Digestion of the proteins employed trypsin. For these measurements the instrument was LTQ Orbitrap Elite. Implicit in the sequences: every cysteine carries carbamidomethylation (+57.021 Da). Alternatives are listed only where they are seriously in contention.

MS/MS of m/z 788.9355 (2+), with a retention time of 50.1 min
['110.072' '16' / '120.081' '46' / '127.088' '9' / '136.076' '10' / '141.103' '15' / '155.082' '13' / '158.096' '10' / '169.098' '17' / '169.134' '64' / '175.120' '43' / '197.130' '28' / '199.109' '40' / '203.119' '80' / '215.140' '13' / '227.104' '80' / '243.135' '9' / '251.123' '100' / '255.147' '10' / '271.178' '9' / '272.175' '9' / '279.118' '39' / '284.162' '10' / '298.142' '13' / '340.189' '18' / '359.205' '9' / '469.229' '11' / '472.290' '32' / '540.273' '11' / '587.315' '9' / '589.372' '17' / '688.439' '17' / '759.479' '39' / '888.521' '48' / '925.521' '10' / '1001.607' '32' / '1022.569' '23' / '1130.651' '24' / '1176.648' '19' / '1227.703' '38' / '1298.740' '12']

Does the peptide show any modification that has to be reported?
None to report.

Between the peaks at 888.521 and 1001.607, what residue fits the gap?
gap=113.086; residue=leucine or isoleucine (L/I); residue mass=113.084

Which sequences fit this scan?
FMAPEIEAVTSLLR
Confidence: 99%
Runners-up: n/a

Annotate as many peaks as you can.
imm. F = 120.081, internal-AP-CO = 141.103, internal-AP = 169.098, y1 = 175.120, internal-PE-CO = 199.109, internal-EI-CO = 215.140, internal-PE = 227.104, internal-EI = 243.135, a2 = 251.123, y2-NH3 = 271.178, b2 = 279.118, internal-APE = 298.142, internal-PEI = 340.189, internal-PEIE = 469.229, internal-PEIEA = 540.273, y5 = 589.372, y6 = 688.439, y7 = 759.479, y8 = 888.521, y9 = 1001.607, y10 = 1130.651, y11 = 1227.703, y12 = 1298.740

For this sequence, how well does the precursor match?
Calc. m/z 788.9238, error +14.8 ppm.